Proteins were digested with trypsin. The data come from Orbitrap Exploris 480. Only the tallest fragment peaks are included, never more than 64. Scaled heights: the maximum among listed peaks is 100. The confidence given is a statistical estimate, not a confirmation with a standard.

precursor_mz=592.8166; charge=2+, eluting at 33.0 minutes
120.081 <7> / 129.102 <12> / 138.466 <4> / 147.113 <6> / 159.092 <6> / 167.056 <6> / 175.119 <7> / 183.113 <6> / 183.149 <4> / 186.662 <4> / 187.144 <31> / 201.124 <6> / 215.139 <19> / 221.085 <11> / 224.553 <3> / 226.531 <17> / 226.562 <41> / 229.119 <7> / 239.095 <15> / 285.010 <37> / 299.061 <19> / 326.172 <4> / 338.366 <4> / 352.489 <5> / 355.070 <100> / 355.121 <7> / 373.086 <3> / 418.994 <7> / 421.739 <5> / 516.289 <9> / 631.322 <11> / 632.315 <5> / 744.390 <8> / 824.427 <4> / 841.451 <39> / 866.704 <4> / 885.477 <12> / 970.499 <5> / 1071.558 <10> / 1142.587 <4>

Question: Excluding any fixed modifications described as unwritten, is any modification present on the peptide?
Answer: Negative.

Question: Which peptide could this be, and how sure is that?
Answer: {"TLEPIDQNVR": "99%"}

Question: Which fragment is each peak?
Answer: y1 at 175.119, y4 at 516.289, y5 at 631.322, y6 at 744.390, y7 at 841.451, y8 at 970.499, b2 at 215.139, y7-17 at 824.427, b3-18 at 326.172, a2 at 187.144

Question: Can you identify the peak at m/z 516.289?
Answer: Identity of m/z 516.289: y4 - the last 4 residues (QNVR), charge 1+.